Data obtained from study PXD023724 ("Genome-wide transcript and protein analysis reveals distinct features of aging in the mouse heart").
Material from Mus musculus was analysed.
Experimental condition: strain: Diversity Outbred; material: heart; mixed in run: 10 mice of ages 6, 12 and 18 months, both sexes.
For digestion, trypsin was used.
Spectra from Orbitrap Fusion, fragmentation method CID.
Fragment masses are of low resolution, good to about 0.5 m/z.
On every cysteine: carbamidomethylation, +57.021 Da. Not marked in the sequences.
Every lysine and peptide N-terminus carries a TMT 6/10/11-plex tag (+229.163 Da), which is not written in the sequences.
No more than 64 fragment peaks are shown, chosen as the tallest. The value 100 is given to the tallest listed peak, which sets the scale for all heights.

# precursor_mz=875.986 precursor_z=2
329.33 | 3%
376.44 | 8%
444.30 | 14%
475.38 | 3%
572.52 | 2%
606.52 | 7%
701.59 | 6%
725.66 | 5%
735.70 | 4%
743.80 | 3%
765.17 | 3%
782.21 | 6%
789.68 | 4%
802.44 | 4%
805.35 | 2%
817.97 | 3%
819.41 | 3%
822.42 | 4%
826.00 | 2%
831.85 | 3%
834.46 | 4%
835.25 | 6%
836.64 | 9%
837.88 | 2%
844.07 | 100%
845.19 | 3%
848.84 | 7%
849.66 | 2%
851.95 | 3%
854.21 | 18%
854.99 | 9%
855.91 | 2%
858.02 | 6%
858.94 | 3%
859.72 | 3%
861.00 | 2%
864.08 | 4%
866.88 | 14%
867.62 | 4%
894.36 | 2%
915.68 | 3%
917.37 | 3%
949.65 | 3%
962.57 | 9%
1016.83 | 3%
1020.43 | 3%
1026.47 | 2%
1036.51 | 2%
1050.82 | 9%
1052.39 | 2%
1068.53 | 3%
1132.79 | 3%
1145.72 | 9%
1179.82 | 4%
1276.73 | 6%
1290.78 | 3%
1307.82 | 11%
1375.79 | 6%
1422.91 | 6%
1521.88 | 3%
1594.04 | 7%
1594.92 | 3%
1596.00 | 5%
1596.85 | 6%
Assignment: VDQETLTEMVK - high, 99%
Modified residues: only the fixed ones
Calculated monoisotopic mass: 1749.9588 Da
Share of listed intensity explained: 33%
Bonds covered: 10 of 10
From protein: LanC-like protein 2 (Lancl2, Q9JJK2)
Observed mass: 1749.957 Da
Order not shown by the fragments: none
Marked peaks: 444.30 (b2), 866.88 (precursor-H2O^2), 1307.82 (y9), 1050.82 (y7), 836.64 (y5), 1145.72 (b8), 376.44 (y1), 606.52 (y3), 701.59 (b4), 1375.79 (b10), 1422.91 (y10), 1276.73 (b9), 735.70 (y4), 802.44 (b5), 1179.82 (y8), 1016.83 (b7), 329.33 (b1), 949.65 (y6), 1290.78 (y9-NH3), 915.68 (b6), 572.52 (b3)